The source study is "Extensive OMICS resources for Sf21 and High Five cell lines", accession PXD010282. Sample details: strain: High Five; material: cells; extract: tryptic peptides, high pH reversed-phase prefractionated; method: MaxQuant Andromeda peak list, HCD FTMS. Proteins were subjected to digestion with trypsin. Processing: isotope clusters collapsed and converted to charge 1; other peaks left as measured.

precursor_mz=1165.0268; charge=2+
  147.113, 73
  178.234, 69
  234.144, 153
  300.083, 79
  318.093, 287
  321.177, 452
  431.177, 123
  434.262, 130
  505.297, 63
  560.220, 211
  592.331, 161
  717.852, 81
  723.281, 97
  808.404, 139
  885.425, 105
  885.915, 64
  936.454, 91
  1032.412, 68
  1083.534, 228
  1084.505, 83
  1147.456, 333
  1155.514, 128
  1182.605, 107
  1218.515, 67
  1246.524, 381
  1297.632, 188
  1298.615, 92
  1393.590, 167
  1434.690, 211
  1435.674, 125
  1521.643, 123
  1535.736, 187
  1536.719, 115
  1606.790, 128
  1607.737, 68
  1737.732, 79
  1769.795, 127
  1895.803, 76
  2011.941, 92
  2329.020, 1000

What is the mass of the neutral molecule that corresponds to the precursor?
Multiplying (m/z − 1.00728) by 2 gives a neutral mass of 2328.039 Da.

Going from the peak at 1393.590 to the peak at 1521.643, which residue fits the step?
The gap amounts to 128.053; the matching residue is glutamine (Q) at residue mass 128.059.

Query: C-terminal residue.
Lysine, i.e. K.

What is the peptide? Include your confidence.
DSDLEYATHDVFQTDSAISSK (99%)

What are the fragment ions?
y1 at 147.11, y2 at 234.14, b3-H2O at 300.08, b3 at 318.09, y3 at 321.18, b4 at 431.18, y4 at 434.26, y5 at 505.30, b5 at 560.22, y6 at 592.33, y13++ at 717.85, b6 at 723.28, y8 at 808.40, y16++ at 885.43, y9 at 936.45, b9 at 1032.41, y10 at 1083.53, b10 at 1147.46, y11 at 1182.61, b11 at 1246.52, y12 at 1297.63, b12 at 1393.59, y13 at 1434.69, b13 at 1521.64, y14 at 1535.74, y15 at 1606.79, b15 at 1737.73, b17 at 1895.80, y18 at 2011.94

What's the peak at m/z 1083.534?
The peak at m/z 1083.534 is the ion y10, which here means the last 10 residues (FQTDSAISSK), charge 1+.

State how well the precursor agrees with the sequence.
The m/z calculates to 1165.0270, so the error is -0.1 ppm.

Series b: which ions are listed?
b3, b4, b5, b6, b9, b10, b11, b12, b13, b15 and b17.